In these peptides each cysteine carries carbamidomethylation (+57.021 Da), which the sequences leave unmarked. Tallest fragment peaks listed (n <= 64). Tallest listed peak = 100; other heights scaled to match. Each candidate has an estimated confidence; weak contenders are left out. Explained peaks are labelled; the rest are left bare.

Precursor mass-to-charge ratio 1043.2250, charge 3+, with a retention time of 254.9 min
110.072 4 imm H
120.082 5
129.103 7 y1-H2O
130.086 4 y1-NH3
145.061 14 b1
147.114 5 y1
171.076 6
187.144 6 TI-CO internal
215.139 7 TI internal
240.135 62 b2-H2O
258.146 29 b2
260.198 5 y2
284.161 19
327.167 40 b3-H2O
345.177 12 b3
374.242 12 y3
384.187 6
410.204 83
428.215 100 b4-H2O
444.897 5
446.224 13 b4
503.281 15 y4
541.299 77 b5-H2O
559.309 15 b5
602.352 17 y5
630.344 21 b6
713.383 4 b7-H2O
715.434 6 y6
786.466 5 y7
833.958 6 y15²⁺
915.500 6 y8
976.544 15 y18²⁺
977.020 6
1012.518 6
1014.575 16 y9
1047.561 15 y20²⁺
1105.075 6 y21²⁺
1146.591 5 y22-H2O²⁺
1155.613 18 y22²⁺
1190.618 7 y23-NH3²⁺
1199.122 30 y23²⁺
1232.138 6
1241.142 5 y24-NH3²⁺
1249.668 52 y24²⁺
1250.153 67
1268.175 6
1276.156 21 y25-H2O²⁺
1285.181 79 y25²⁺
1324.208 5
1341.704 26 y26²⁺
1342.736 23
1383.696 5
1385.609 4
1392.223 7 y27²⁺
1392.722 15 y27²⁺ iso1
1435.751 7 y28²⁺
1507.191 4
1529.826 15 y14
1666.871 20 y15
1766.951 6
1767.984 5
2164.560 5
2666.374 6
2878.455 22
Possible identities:
1. (carb)-TLSTIATSTDAASVVHSTDLVVEAIVENLK - 99%
PTMs: carbamylation on the N-terminus
Elemental formula: C134H227N35O50
Error: +7.5 ppm
Organism: Homo sapiens
Observed mass: 3126.653 Da
Order taken from the database: S13-V15, S17-V21

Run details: The sample material stems from Homo sapiens. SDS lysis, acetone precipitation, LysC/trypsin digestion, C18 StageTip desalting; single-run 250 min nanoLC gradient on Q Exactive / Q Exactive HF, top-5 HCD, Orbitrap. Recorded for this sample: material: cell line; strain: IGROV1CP. The enzyme used for digestion was trypsin. The peptide ions were fragmented by HCD.